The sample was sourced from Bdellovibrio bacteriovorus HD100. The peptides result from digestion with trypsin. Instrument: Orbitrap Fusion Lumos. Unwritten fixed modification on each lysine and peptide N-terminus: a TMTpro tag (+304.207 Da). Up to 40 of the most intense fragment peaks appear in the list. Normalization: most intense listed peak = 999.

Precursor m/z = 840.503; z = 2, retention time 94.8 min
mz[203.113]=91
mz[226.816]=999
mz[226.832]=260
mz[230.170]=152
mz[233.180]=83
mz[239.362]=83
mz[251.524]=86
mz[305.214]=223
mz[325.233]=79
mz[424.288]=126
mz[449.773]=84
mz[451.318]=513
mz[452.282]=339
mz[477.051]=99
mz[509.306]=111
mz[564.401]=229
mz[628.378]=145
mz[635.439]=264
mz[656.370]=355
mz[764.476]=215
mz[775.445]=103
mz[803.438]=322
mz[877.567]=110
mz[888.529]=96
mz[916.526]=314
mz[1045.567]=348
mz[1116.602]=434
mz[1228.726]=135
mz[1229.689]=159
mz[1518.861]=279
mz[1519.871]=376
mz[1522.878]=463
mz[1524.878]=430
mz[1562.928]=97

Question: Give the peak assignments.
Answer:
* 451.318 = y1
* 564.401 = y2
* 635.439 = y3
* 764.476 = y4
* 877.567 = y5
* 1228.726 = y8
* 452.282 = b1
* 509.306 = b2
* 656.370 = b3
* 803.438 = b4
* 916.526 = b5
* 1045.567 = b6
* 1116.602 = b7
* 1229.689 = b8
* 424.288 = a1
* 628.378 = a3
* 775.445 = a4
* 888.529 = a5
* 305.214 = whole tag

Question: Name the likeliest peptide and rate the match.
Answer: FGFFLEALK (99%)

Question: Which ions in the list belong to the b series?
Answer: b1, b2, b3, b4, b5, b6, b7 and b8.